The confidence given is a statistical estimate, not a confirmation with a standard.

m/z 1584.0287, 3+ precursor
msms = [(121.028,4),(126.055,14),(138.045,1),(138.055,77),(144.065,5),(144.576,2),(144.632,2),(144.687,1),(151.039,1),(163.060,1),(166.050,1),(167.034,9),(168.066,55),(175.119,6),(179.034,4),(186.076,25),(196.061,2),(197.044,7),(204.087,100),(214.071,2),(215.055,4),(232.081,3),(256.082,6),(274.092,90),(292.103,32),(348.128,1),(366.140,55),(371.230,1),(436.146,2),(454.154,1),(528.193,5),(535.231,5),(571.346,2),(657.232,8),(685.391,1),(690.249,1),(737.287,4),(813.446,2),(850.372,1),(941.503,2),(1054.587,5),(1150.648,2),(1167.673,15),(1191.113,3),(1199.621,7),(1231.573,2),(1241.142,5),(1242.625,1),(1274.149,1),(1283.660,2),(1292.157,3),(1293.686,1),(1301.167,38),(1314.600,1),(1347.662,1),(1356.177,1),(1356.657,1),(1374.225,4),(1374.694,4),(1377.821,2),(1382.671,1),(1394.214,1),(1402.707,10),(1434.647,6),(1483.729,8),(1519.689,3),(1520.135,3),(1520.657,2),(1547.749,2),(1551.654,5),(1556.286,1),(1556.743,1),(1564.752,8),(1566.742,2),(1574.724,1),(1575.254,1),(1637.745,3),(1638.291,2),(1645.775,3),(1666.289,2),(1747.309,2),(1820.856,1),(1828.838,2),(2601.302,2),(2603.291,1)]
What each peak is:
y(1)+	175.119
y(4)+	535.231
y(6)+	737.287
y(7)+	850.372
y(11)+	1231.573
b(3)+	371.230
b(5)+	571.346
b(6)+	685.391
b(7)+	813.446
b(8)+	941.503
b(9)+	1054.587
b(10)+	1167.673
b(12)+	1377.821
b(10)-NH3+	1150.648
HexNAc fragment	138.055
HexNAc fragment	144.065
HexNAc-2H2O	168.066
HexNAc-H2O	186.076
HexNAc	204.087
NeuAc-H2O	274.092
NeuAc	292.103
HexHexNAc	366.140
Hex2HexNAc	528.193
HexHexNAcNeuAc	657.232
Y0++	1199.621
Y1++	1301.167
Y2++	1402.707
Y3++	1483.729
Y4++	1564.752
Y5++	1645.775
Y1+	2601.302
Putative peptide: KIESINQQLLPLGNISDNMDR plus an N-glycan near 2352 Da; its composition is open [highly likely]
Observed mass: 4749.064 Da

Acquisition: Sample source (organism): Homo sapiens. The study asks how the expression level of the dominant keratin 14 R125P mutation, which causes epidermolysis bullosa simplex, reshapes the adhesome and matrisome. Integrin adhesion complexes were isolated from isogenic human keratinocyte lines expressing defined ratios of wild-type and mutant K14 and quantified by label-free spectral-count proteomics. Conditions of this sample: material: integrin adhesion complexes from keratinocytes; time: 72 h culture; extract: DTBP-crosslinked integrin adhesion complex isolation, in-gel trypsin digestion. Digestion protease: trypsin. Instrument for these spectra: Q Exactive HF.